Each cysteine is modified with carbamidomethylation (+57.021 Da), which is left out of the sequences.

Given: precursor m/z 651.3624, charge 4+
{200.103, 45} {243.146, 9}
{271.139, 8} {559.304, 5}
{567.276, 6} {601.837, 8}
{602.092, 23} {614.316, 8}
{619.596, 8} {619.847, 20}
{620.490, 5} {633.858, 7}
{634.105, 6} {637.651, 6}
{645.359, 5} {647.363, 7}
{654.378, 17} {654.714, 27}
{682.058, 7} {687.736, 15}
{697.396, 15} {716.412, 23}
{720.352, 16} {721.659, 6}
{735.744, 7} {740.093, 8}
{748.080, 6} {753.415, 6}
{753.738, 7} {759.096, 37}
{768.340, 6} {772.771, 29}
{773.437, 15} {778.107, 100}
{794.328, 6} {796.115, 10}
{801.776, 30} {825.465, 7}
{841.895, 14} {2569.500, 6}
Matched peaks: 654.378: y17^3 | 716.412: y19^3 | 740.093: y20^3 | 759.096: y21^3 | 778.107: y22^3 | 801.776: y23^3 | 825.465: y24^3 | 200.103: b3 | 271.139: b4 | 243.146: a4 | 654.714: y17^3 13C
Candidates, best first:
1. AGAAGGASVGGSGLPRGRRPPRWRQK | fairly confident, 90%
Mods: none | Theoretical neutral mass: 2601.4225 Da | Taxon: Homo sapiens | Observed mass: 2601.420 Da

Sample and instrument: The sample was prepared from Homo sapiens. The sample: strain: U2OS; treatment: hydroxyurea; time: 24 h; extract: His10-SUMO-2 conjugate purification (denaturing). The peptides result from digestion with trypsin. Ions fragmented via HCD.